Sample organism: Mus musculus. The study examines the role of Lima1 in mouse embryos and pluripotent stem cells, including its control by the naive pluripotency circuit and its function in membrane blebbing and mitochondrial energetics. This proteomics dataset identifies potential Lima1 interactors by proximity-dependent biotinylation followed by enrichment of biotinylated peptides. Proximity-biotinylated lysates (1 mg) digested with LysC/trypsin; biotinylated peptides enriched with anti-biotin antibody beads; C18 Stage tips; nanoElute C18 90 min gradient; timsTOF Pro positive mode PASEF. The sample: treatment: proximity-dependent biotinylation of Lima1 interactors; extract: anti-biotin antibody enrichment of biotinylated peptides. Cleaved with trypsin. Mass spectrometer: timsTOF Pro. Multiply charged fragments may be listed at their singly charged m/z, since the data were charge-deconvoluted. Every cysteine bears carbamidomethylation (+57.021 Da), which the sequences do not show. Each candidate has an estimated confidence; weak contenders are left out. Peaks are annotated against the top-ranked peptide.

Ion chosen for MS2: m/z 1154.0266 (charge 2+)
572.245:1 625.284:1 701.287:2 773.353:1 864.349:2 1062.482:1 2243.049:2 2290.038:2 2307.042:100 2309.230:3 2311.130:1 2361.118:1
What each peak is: 625.28 y5, 572.25 b6, 701.29 b7 +E, 864.35 b8 +Y, 1062.48 b10 +VV, 2307.04 p
Best hit: WGEAGAEYVVESTGVFTTM[Oxidation]EK
Probability correct: 90%
Modifications: oxidation on M19
Precursor mass error: -1.1 ppm
Intensity explained: 92%
Bond coverage: 5 of 20
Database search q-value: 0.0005
Residues whose order the peaks leave open: W1-A6, E11-F16, T17-K21